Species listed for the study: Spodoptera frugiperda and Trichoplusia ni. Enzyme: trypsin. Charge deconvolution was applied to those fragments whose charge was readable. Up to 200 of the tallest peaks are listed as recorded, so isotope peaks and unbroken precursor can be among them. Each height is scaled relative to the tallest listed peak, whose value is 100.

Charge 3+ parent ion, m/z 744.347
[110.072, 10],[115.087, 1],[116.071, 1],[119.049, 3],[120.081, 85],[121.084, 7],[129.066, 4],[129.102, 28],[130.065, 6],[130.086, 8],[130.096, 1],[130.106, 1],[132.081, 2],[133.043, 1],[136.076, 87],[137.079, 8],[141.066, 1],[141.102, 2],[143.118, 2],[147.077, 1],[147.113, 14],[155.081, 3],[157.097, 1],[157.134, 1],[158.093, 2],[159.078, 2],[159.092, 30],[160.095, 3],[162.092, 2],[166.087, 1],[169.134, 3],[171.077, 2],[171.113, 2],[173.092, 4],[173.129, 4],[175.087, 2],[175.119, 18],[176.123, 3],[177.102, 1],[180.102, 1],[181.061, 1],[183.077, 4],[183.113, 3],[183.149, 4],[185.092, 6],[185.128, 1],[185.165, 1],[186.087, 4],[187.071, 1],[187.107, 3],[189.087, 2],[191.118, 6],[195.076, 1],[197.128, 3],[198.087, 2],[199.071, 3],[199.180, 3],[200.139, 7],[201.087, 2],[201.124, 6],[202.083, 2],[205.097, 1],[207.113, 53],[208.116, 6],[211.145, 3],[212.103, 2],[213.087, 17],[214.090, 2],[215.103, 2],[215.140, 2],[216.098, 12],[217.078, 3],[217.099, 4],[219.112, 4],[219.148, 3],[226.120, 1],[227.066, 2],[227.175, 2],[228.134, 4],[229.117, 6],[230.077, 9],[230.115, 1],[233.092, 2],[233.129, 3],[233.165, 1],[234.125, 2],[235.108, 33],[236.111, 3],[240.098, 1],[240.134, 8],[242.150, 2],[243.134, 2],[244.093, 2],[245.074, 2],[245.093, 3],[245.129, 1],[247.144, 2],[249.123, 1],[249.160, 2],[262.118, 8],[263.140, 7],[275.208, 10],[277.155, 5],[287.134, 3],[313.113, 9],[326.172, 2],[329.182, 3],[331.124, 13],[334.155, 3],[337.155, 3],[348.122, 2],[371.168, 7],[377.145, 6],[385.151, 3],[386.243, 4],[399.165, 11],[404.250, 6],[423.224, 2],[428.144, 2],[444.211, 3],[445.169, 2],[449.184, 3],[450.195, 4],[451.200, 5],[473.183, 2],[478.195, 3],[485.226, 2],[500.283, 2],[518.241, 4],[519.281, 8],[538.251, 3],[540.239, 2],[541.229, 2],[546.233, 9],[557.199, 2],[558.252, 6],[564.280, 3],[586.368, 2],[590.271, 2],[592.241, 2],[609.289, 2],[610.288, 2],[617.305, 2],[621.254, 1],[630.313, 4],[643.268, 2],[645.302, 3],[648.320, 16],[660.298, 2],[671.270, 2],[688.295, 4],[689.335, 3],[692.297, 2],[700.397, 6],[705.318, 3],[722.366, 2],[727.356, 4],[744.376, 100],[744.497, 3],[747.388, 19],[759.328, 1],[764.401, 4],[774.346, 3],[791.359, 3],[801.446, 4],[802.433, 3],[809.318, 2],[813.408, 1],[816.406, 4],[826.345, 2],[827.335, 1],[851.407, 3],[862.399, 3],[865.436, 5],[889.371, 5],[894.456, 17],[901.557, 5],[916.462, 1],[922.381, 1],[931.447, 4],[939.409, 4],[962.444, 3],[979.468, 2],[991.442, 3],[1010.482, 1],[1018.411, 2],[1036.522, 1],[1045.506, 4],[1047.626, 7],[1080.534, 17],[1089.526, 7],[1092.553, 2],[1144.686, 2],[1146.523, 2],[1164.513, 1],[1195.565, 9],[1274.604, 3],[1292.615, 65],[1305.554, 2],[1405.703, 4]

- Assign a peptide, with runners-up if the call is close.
  YAFNDTNLPDWFVEDEKK
Posterior probability: 0.99

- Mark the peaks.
  y_1 at 147.113; y_2 at 275.208; y_3 at 404.250; y_4 at 519.281; y_5 at 648.320; y_6 at 747.388; y_7 at 894.456; y_8 at 1080.534; y_9 at 1195.565; y_10 at 1292.615; y_11 at 1405.703; b_2 at 235.108; y_1-H2O at 129.102; y_1-NH3 at 130.086; y_3-H2O at 386.243; y_5-H2O at 630.313; y_10-H2O at 1274.604; a_2 at 207.113; int(LP-CO) at 183.149; int(PD-CO) at 185.092; int(AF-CO) at 191.118; int(TN-H2O) at 198.087; int(NL-CO) at 200.139; int(VE-CO) at 201.124; int(ND-CO) at 202.083; int(LP) at 211.145; int(PD) at 213.087; int(TN) at 216.098; int(AF) at 219.112; int(FV-CO) at 219.148; int(NL) at 228.134; int(VE) at 229.117; int(ND) at 230.077; int(FN-CO) at 234.125; int(FV) at 247.144; int(FN) at 262.118; int(NDT-H2O) at 313.113; int(LPD) at 326.172; int(TNL) at 329.182; int(NDT) at 331.124; int(WF) at 334.155; int(FND) at 377.145; int(PDW) at 399.165; int(DTNL) at 444.211; int(NDTN) at 445.169; int(DWF) at 449.184; int(FNDT) at 478.195; int(PDWF) at 546.233; int(PDWFV) at 645.302; int(PDWFVE) at 774.346; imm F at 120.081; imm Y at 136.076; imm W at 159.092; imm F M+1 at 121.084; imm Y M+1 at 137.079; imm W M+1 at 160.095; a_2 M+1 at 208.116; int(PD) M+1 at 214.090; int(TN) M+1 at 217.099; b_2 M+1 at 236.111

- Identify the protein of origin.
  Putative rRNA methyltransferase (LOC118266731, A0A2H1VBU3, Spodoptera frugiperda), residues 675 to 692.